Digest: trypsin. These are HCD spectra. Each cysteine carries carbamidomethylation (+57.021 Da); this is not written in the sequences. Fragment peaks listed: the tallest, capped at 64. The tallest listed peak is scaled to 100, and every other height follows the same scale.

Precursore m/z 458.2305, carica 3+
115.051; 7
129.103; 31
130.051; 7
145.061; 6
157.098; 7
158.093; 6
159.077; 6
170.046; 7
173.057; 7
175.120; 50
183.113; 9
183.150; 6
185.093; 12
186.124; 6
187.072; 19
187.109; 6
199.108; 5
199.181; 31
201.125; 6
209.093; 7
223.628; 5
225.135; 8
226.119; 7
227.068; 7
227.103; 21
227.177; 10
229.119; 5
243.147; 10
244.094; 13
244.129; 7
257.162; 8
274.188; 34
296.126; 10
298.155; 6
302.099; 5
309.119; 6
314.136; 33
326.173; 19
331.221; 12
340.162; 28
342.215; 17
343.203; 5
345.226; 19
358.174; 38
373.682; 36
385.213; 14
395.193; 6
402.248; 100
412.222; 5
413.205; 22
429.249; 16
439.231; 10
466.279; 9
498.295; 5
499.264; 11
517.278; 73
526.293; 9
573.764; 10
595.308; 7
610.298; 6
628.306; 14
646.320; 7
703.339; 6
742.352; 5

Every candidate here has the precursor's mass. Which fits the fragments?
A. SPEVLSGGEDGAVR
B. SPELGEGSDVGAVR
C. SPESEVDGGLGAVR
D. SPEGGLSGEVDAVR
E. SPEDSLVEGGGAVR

Candidate A. How many b and y ions match? 11 for A, 6 for B, 6 for C, 6 for D and 7 for E.

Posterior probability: 99%
Fragment ions:
mz,ion
115.051,internal GG
145.061,internal SG
157.098,a2
158.093,y1-NH3
159.077,internal GE-CO
173.057,internal DG
175.120,y1
183.113,internal LS-H2O
185.093,b2
187.072,internal GE
199.108,internal PE-CO
201.125,internal LS
209.093,internal PE-H2O
227.103,internal PE
229.119,internal EV
244.094,internal GGE
257.162,y2-NH3
274.188,y2
296.126,b3-H2O
302.099,internal GED
314.136,b3
326.173,internal PEV
345.226,y3
395.193,b4-H2O
402.248,y4
413.205,b4
498.295,a5
499.264,y5-H2O
517.278,y5
526.293,b5
595.308,b6-H2O
628.306,y6-H2O
646.320,y6
703.339,y7
742.352,y8-H2O